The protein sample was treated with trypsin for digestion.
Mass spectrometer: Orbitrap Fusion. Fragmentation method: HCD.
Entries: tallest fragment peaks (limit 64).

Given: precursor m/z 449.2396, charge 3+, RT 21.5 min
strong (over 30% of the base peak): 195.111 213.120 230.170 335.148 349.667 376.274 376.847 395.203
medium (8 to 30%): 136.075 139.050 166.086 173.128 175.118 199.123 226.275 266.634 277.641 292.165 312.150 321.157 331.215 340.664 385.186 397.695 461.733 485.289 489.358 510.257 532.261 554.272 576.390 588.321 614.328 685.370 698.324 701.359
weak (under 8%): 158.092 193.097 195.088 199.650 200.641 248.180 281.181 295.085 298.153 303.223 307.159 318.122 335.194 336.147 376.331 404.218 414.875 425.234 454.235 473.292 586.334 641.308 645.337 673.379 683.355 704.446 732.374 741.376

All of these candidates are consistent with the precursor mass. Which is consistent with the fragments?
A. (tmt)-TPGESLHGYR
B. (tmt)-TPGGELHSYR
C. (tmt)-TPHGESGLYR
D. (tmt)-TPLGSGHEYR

A, sequence (tmt)-TPGESLHGYR. The b and y ions that match come to 10 for A, 3 for B, 2 for C and 2 for D.

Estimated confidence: confident, 99%
Interpreted peaks:
136.075  Y immonium
158.092  y1-NH3
175.118  y1
230.170  tag ion
266.634  y4^2
303.223  a1
321.157  y2-NH3
331.215  b1
395.203  y3
485.289  b3
532.261  y4
586.334  a4
614.328  b4
645.337  y5
683.355  b5-H2O
701.359  b5
732.374  y6